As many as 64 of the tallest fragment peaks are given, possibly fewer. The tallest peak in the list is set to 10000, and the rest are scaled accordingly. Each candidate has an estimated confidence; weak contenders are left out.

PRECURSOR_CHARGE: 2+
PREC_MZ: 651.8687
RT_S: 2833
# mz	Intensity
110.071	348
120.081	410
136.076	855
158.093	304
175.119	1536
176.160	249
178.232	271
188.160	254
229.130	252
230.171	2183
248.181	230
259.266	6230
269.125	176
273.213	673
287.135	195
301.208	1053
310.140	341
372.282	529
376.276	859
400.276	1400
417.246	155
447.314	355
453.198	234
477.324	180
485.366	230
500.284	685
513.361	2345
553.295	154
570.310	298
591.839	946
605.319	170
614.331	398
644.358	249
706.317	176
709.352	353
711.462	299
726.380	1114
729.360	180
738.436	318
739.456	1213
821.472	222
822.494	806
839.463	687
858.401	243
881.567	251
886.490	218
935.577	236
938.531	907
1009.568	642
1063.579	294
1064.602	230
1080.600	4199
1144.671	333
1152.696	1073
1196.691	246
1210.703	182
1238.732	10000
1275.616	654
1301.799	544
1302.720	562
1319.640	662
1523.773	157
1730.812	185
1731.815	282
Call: [TMT6plex]-AVLPEM[Oxidation]IER
Chance of being right: 99%
Mods: a TMT 6/10/11-plex tag on the N-terminus and oxidation on M6
Molecular formula: C54[13C]4H100N13[15N]O17S
Precursor error: +0.9 ppm
Intensity explained: 32%
Backbone bonds with an ion: 6 of 8
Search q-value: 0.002
Source protein: Uncharacterized oxidoreductase YoxD (yoxD, P14802)
Organism: Bacillus subtilis
Observed mass: 1301.723 Da
Order taken from the database: P4-E5, I7-E8
Fragment ions: y1 = 175.119 | y3 = 417.246 | b1 = 301.208 | b2 = 400.276 | b3 = 513.361 | b5 = 739.456 | b6 = 886.490 | y1-NH3 = 158.093 | y2-NH3 = 287.135 | y4-CH4SO = 500.284 | y6-CH4SO = 726.380 | y7-CH4SO = 839.463 | y8-CH4SO = 938.531 | b6-CH4SO = 822.494 | b7-CH4SO = 935.577 | a1 = 273.213 | a2 = 372.282 | a3 = 485.366 | a5 = 711.462 | tag ion = 230.171

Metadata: This one is from Bacillus subtilis PY79. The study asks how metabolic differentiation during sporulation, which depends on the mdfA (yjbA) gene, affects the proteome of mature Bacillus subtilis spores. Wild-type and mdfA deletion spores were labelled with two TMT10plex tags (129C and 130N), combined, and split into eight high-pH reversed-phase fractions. Sample conditions: strain: PY79; material: mature spores; extract: high pH reversed-phase peptide fraction; fraction: 2. Digested with trypsin. The peptides were measured on Orbitrap Fusion.